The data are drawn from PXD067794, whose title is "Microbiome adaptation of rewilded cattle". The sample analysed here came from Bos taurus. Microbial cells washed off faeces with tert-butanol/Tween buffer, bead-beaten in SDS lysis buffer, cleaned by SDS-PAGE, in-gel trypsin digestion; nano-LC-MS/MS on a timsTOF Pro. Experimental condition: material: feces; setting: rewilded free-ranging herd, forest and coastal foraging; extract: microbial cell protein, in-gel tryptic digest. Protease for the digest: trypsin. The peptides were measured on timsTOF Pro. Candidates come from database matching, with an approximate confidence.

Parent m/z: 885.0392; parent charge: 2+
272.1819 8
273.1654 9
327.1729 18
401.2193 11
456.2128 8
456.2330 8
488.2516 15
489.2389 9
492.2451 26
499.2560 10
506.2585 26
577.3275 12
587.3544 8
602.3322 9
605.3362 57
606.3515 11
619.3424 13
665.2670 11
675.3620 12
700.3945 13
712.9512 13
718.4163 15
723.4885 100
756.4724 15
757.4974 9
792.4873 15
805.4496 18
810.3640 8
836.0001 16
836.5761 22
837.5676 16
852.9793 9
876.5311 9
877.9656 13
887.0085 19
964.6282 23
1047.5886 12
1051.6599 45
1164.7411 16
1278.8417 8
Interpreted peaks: 723.4885 (y6); 836.5761 (y7 +L); 964.6282 (y8 +Q); 1051.6599 (y9 +S); 1164.7411 (y10 +L); 712.9512 (y12^2 +FL); 756.4724 (y13^2 +S); 492.2451 (b5); 605.3362 (b6 +L); 718.4163 (b7 +L); 805.4496 (b8 +S); 700.3945 (b7-18); 876.5311 (p-17^2)
Call: VSASFLLSQLPILKPR 99%
PTMs: none
Calculated mass: 1768.0611 Da
Precursor mass error: +1.6 ppm
Share of listed intensity explained: 54%
Cleavages seen: 8 of 15
From protein: Nitric oxide synthase, inducible (NOS2, Q27995)
Location: 891-906
Precursor neutral mass: 1768.064 Da
Order not fixed by the main ion series: V1-A3, P11-R16